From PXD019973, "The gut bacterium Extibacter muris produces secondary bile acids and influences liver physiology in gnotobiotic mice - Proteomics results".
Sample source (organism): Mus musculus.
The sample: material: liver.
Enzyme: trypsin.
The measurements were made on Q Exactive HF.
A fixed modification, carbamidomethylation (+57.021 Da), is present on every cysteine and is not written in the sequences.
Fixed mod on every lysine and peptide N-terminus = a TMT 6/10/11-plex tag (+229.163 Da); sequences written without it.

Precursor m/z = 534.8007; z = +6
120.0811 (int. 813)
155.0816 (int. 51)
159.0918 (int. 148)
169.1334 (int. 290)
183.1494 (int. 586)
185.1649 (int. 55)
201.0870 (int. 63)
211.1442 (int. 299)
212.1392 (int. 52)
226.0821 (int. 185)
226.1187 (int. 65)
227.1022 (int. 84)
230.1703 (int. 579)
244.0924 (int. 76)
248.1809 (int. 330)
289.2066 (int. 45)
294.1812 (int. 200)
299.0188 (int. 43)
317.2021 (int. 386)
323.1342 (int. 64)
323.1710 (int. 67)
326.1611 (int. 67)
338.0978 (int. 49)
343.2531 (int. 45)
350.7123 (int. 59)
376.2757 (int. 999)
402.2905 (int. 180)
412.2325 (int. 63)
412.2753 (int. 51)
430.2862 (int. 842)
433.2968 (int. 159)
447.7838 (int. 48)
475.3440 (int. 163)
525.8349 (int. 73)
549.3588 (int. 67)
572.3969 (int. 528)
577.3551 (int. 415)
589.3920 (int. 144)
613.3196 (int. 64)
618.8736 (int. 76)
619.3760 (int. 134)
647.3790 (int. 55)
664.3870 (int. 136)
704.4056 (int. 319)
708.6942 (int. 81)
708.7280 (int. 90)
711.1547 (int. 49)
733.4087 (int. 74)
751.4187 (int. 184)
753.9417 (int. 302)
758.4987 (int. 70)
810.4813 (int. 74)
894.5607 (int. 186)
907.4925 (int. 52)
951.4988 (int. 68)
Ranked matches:
* SLFSSAENEPPVPLVGNWRPPQPVK (confidence 99%)
Protein match: Carbonic anhydrase 3 (Ca3, P16015)
Species: Mus musculus
Measured neutral mass: 3202.761 Da
Residues the ladder does not order: A6-E7, N8-P13, G16-N17, P20-Q22
Fragment annotation: 120.0811 (F immonium); 159.0918 (W immonium); 183.1494 (int PL-CO); 201.0870 (int AE); 211.1442 (int PL); 226.0821 (int EN-H2O); 226.1187 (int PQ); 227.1022 (int EP); 230.1703 (cleaved tag); 244.0924 (int EN); 289.2066 (a(1)); 294.1812 (int PPV); 317.2021 (b(1)); 323.1710 (int PPQ); 376.2757 (y(1)); 402.2905 (a(2)); 412.2753 (b(2)-H2O); 430.2862 (b(2)); 447.7838 (y(6)²⁺); 475.3440 (y(2)); 525.8349 (y(7)²⁺); 549.3588 (a(3)); 572.3969 (y(3)); 577.3551 (b(3)); 618.8736 (y(8)²⁺); 664.3870 (b(4)); 704.4056 (y(10)²⁺); 733.4087 (b(5)-H2O); 751.4187 (b(5)); 753.9417 (y(11)²⁺); 810.4813 (y(12)²⁺); 894.5607 (y(6)); 951.4988 (b(7))